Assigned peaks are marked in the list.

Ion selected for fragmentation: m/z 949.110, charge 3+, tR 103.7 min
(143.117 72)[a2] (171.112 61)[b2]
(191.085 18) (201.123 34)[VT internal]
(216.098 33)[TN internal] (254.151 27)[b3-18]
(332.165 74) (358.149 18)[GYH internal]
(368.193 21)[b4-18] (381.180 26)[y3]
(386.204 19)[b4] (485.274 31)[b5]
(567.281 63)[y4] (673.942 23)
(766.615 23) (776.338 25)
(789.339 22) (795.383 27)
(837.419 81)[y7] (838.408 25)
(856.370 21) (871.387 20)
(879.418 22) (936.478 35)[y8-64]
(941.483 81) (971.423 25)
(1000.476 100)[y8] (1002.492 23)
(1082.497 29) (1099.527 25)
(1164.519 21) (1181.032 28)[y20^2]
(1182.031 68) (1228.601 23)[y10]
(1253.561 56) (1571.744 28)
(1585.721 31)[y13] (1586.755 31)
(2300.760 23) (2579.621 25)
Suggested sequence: GLTNVTVGYHMSPEMEVYGNVK(+58.01)M(+15.99)SK, 0.40
Precursor neutral mass: 2844.308 Da

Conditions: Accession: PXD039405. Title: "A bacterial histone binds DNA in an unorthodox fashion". Digest: trypsin. Precursor fragmentation: HCD.